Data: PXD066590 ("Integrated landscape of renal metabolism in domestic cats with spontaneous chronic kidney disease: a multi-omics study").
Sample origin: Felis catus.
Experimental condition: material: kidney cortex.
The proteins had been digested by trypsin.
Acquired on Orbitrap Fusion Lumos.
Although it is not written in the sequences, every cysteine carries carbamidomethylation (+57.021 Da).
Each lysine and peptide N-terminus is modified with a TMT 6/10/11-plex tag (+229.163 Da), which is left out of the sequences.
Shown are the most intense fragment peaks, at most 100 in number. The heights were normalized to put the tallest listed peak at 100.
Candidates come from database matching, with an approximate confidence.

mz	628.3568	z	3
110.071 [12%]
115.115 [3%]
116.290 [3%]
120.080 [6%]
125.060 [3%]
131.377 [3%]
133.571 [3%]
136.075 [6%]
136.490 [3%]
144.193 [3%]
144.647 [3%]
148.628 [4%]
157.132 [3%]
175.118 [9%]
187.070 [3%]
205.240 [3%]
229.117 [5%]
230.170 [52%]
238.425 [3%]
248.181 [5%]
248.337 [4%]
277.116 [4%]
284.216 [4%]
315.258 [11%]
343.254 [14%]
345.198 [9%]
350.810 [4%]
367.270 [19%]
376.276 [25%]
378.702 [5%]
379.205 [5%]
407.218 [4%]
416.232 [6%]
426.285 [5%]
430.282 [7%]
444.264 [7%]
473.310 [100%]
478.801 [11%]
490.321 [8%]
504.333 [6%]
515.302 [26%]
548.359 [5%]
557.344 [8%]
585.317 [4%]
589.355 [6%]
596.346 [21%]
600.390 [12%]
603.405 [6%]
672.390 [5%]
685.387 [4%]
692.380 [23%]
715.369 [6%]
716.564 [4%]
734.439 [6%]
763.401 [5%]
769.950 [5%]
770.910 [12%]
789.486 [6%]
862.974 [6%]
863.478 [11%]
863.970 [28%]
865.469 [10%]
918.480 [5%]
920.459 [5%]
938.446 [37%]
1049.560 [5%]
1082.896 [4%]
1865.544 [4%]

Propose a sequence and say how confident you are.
{"IFSN[Deamidated]MDPDKK": "high, 98%"}

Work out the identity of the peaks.
F immonium 120.080, whole tag 230.170, a1 315.258, b1 343.254, y2(2+) 367.270, y1 376.276, y4(2+) 473.310, b2 490.321, y6(2+) 596.346, b4 692.380, y9(2+) 770.910, b6 938.446

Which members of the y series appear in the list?
y1, y2, y4, y6 and y9.

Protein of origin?
Endoribonuclease LACTB2 (LACTB2, A0ABI7W6Y1), residues 274 to 283.

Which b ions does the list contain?
b1, b2, b4 and b6.

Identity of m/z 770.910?
The peak at m/z 770.910 belongs to y9(2+), i.e. the last 9 residues (FSNMDPDKK), charge 2+.